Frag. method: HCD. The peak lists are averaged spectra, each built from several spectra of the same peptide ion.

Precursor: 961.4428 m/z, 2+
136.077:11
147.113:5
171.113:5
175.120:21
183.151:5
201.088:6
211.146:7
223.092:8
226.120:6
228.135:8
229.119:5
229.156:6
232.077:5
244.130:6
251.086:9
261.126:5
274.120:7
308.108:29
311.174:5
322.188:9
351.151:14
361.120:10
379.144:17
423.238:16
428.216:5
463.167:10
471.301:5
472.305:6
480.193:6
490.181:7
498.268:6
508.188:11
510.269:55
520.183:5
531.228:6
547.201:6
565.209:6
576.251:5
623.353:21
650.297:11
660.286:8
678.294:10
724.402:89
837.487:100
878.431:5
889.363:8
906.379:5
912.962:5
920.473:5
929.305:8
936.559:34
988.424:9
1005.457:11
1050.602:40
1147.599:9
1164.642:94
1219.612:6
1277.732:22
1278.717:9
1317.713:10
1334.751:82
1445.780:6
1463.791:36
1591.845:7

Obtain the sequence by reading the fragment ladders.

For precursor m/z 961.4428 and charge 2+: neutral mass 1920.871 Da.

y ladder (C-terminus first), start = water + proton (19.018):
y1 175.120: +156.102 = R
y2 322.188: +147.068 = F
y3 423.238: +101.050 = T
y4 510.269: +87.031 = S
y5 623.353: +113.084 = L/I
y6 724.402: +101.049 = T
y7 837.487: +113.085 = L/I
y8 936.559: +99.072 = V
y9 1050.602: +114.043 = N
y10 1164.642: +114.040 = N
y11 1277.732: +113.090 = L/I
y12 1334.751: +57.019 = G
y13 1463.791: +129.040 = E
y ion 1591.845: +128.054 = a mass that would fit Q, or A + G
Last y ion to whole peptide (MH+): 330.03 = a stretch of undetermined residues

The steps fix {330.03}{128.054}EGLNNVLTLSTFR, where a mass stands for residues that they leave open. I and L are not distinguished.

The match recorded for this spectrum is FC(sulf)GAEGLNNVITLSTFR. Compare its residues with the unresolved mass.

Gap 330.03 -> FC(sulf) (330.034)
Gap 128.054 -> GA (128.059)
The peptide's calculated mass is 1920.871 Da.

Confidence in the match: very strong, 99%
Peak annotations: 175.12 -> y1 | 322.19 -> y2 | 423.24 -> y3 | 510.27 -> y4 | 623.35 -> y5 | 724.40 -> y6 | 837.49 -> y7 | 936.56 -> y8 | 1050.60 -> y9 | 1164.64 -> y10 | 1277.73 -> y11 | 1334.75 -> y12 | 1463.79 -> y13 | 1591.85 -> y15 | 1147.60 -> y10-NH3 | 1317.71 -> y12-NH3 | 1445.78 -> y13-H2O | 171.11 -> int GL | 201.09 -> int AE | 228.14 -> int LN | 1278.72 -> y11+i